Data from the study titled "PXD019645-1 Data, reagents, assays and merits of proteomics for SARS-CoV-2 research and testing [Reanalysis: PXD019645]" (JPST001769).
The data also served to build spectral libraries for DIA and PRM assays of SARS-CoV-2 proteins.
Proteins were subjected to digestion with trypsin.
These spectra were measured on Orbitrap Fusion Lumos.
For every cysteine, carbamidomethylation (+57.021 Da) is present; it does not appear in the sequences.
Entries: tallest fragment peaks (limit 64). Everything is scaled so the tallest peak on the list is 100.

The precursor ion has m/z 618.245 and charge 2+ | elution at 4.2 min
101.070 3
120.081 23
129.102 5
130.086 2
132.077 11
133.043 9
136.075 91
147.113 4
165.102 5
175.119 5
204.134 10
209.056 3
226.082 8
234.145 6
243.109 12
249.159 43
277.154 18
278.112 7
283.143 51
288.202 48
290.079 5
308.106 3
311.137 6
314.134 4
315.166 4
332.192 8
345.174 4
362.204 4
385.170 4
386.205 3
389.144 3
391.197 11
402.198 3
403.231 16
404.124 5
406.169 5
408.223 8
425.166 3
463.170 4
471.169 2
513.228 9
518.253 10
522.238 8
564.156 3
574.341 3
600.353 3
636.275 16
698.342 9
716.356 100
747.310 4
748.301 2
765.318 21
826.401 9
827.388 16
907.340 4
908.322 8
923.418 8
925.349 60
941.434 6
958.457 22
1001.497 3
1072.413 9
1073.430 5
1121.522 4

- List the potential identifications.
  1. YFCENCQSK (99%)

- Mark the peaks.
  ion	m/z
Imm-Q	101.070
Imm-F	120.081
y1-18	129.102
y1-17	130.086
Imm-C(cam)	133.043
Imm-Y	136.075
y1	147.113
y2	234.145
a2	283.143
internal-CE	290.079
internal-FC	308.106
b2	311.137
y3-17	345.174
y3	362.204
internal-CEN	404.124
b3	471.169
y4	522.238
internal-CENC	564.156
y5	636.275
y6-18	747.310
y6	765.318
y7-18	907.340
y7-17	908.322
y7	925.349
y8	1072.413

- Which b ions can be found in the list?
  b2 and b3.

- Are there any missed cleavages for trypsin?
  There are none.